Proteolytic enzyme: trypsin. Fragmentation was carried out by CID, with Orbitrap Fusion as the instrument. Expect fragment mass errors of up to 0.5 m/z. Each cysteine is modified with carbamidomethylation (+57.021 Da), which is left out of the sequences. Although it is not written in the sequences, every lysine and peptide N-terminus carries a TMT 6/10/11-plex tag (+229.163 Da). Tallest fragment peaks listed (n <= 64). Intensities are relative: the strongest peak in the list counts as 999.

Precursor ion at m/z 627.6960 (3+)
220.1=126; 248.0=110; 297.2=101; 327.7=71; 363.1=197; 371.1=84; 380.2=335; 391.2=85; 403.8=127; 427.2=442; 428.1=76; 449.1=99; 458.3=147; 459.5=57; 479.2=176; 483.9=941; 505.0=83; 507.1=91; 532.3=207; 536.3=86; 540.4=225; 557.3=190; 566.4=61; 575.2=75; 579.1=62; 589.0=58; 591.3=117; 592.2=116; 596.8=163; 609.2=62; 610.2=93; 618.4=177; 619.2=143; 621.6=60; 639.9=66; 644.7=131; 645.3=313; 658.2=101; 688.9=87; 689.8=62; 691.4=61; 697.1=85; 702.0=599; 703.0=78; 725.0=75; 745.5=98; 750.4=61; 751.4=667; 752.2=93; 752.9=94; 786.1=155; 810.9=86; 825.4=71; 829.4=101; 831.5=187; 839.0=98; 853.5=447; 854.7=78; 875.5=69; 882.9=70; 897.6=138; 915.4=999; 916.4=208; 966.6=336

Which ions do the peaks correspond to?
220.1 y2 +SN
380.2 y3 +C
479.2 y4 +V
915.4 y8
557.3 b3 +VVE
327.7 b4^2 +P
853.5 b6 +AQ
427.2 b6^2
966.6 b7 +I
483.9 b7^2
532.3 b8^2 +P
589.0 b9^2 +I
645.3 b10^2 +L
702.0 b11^2 +L
751.4 b12^2 +V
831.5 b13^2 +C
363.1 y3-NH3
575.2 y5-NH3
854.7 b6 M+1
916.4 y8 M+1

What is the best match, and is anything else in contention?
VVEPAQIPILLVCSN
Est. probability: 99%
Other possibilities: -

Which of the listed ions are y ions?
y2, y3, y4 and y8.